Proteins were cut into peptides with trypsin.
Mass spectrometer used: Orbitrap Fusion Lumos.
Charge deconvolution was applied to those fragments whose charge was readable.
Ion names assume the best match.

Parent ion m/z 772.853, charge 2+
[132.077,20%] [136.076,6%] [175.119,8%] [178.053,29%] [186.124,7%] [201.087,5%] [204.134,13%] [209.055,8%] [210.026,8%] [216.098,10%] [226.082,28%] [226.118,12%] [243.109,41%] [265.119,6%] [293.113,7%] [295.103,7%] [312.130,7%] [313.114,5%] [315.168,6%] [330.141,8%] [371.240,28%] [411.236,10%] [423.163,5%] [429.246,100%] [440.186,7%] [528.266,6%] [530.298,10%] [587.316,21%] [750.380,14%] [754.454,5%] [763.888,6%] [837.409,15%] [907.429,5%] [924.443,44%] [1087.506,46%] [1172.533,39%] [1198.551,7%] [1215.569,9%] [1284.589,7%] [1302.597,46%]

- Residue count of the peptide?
  14 residues.

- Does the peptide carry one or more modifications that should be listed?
  No reportable modification.

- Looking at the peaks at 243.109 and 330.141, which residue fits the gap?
  The two peaks differ by 87.032; this matches serine (S), residue mass 87.032.

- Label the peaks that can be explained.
  136.08,imm(Y)
186.12,y(2)-H2O
204.13,y(2)
216.10,internal QS
226.08,b(2)-NH3
226.12,internal PQ
243.11,b(2)
312.13,b(3)-H2O
313.11,b(3)-NH3
315.17,y(3)-NH3
330.14,b(3)
411.24,y(4)-H2O
429.25,y(4)
440.19,b(4)-H2O
530.30,y(5)
587.32,y(6)
750.38,y(7)
837.41,y(8)
924.44,y(9)
1087.51,y(10)
1215.57,y(11)
1284.59,y(12)-H2O
1302.60,y(12)

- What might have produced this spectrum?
  NQSQYSSYGTPQGK (confidence 99%)

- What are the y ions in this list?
  y2, y4, y5, y6, y7, y8, y9, y10, y11 and y12.

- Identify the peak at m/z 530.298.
  The peak at m/z 530.298 belongs to y(5), i.e. the last 5 residues (TPQGK), charge 1+.